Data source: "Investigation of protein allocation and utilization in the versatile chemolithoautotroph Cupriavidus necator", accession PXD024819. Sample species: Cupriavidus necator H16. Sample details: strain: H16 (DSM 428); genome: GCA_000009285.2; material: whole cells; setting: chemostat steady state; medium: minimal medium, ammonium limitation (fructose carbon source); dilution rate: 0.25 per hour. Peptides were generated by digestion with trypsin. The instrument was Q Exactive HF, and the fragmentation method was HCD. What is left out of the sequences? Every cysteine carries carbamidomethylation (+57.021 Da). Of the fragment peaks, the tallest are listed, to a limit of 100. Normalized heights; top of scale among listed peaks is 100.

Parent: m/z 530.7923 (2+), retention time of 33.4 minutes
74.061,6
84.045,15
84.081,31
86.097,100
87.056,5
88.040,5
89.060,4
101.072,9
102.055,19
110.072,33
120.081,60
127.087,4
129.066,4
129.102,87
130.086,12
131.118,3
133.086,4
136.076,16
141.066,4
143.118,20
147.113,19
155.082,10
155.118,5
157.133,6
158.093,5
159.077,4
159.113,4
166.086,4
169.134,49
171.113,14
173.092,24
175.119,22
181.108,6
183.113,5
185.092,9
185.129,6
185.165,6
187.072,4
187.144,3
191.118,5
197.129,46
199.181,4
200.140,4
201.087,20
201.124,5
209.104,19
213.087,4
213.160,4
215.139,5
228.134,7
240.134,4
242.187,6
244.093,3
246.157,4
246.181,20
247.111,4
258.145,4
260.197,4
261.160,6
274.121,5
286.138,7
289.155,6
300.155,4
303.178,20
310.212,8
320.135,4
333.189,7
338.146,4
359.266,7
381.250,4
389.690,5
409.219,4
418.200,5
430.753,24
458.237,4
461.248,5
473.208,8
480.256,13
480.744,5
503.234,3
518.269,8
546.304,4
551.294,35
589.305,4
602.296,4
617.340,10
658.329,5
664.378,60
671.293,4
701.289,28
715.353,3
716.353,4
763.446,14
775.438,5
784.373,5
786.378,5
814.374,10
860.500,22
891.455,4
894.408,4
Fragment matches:
- 175.119: y1 +R
- 246.157: y2 +A
- 409.219: y3 +Y
- 480.256: y4 +A
- 551.294: y5 +A
- 664.378: y6 +I
- 763.446: y7 +V
- 860.500: y8 +P
- 430.753: y8^2
- 201.087: b2 +AE
- 158.093: y1-NH3
- 173.092: a2
- 310.212: internal-PVI
- 381.250: internal-PVIA
- 84.045: imm. E-H2O
- 86.097: imm. L/I
- 102.055: imm. E
- 136.076: imm. Y
What it could be:
1) AEPVIAAYAR | very high, 99%
Elemental formula: C48H77N13O14
Monoisotopic mass: 1059.5713 Da
Error: -1.2 ppm
Share of listed intensity explained: 34%
Organism: Cupriavidus necator
Observed mass: 1059.570 Da
Order not shown by the fragments: A1-E2